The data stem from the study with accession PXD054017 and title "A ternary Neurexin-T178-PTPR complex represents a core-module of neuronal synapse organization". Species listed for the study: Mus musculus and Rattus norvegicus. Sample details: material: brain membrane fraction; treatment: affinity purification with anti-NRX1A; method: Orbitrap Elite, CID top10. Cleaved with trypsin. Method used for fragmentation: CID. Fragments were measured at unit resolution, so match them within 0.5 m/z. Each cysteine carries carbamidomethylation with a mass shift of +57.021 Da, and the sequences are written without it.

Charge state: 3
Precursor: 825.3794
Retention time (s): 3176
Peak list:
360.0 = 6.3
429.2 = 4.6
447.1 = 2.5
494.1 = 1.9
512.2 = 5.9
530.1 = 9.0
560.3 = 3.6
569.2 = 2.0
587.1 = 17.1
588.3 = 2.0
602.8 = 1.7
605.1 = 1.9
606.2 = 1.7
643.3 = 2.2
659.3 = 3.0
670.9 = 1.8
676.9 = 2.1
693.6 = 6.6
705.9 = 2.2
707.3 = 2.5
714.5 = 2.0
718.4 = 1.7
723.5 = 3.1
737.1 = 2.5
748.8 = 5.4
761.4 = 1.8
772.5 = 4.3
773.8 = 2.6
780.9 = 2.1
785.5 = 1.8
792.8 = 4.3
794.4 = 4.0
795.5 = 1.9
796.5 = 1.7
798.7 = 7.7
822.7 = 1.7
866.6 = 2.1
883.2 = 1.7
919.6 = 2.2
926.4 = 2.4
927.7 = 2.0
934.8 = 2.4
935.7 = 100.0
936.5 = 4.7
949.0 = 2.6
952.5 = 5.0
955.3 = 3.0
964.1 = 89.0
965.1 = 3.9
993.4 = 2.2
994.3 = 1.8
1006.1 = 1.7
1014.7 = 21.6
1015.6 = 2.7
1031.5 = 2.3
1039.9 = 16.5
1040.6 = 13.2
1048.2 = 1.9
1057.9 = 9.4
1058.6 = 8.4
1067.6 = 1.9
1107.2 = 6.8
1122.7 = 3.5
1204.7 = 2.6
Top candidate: [+27.9949]-MAESTGPEPTQLHDSASFAQVSR
Assignment confidence: fairly high
PTMs: formylation on the N-terminus
Formula: C103H160N30O39S
Calculated mass: 2473.1180 Da
Bond coverage: 14 of 22
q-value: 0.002
Neutral mass: 2473.116 Da
Order taken from the database: M1-A2, P7-T10, H13-D14, S15-A16, Q20-V21, S22-R23
Annotated peaks:
560.3 → y5
707.3 → y6 +F
794.4 → y7 +S
952.5 → y9 +SA
1204.7 → y11 +HD
659.3 → y12 2+ +L
723.5 → y13 2+ +Q
935.7 → y17 2+
964.1 → y18 2+ +G
1014.7 → y19 2+ +T
1122.7 → y21 2+ +ES
360.0 → b3 +[+27.9949]-MAE
447.1 → b4 +S
993.4 → b19 2+
1107.2 → b21 2+ +QV
429.2 → b4-H2O
530.1 → b5-H2O
587.1 → b6-H2O
1057.9 → y20 2+ or b20 2+
795.5 → y7 M+1